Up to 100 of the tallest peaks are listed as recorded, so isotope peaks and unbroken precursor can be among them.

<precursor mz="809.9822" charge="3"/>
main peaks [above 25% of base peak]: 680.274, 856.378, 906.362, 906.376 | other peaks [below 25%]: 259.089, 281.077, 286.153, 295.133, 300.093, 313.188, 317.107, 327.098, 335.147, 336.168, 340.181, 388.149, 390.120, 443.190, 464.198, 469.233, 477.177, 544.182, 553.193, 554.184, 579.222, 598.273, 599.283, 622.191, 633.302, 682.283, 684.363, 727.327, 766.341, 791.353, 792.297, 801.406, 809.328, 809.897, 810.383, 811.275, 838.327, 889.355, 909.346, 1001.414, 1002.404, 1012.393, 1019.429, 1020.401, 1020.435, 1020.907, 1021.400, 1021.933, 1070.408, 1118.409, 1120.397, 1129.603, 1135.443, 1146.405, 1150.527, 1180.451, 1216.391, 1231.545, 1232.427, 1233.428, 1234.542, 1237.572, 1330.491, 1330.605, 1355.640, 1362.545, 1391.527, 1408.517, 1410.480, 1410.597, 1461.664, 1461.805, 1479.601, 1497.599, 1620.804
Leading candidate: AGGSDPLEEYC[+57.0215]NDNPETDEC[+57.0215]R
Reliability: firm
Formula: C95H142N28O43S2
Theoretical neutral mass: 2426.9227 Da
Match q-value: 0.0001
Protein match: Calvin cycle protein CP12-1, chloroplastic (CP12-1, O22914)
Location: 100-120
Taxon: Arabidopsis thaliana
Observed mass: 2426.925 Da
Marked peaks: 906.36 [y7], 856.38 [b9], 680.27 [y5], 727.33 [b8], 388.15 [b5], 335.15 [y2], 1001.41 [b10-H2O], 579.22 [y4], 792.30 [y6-NH3], 1408.52 [b13], 598.27 [b7], 1019.43 [b10], 469.23 [internal PLEE], 1391.53 [b13-NH3], 1118.41 [y9-NH3], 889.36 [y7-NH3], 1012.39 [y16-NH3(2+)], 1135.44 [y9], 464.20 [y3], 1020.40 [y8], 317.11 [internal GGSD], 1232.43 [y10-NH3], 1002.40 [y8-H2O]

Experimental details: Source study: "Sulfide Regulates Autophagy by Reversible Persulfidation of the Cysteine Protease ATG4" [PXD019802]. Taxon: Arabidopsis thaliana. The sample: genotype: wild type; material: leaf; treatment: abscisic acid; time: 3 h; medium: soil; extract: persulfidated proteins (tag-switch, streptavidin enrichment). The protease used was trypsin. Spectrometer: TripleTOF 5600.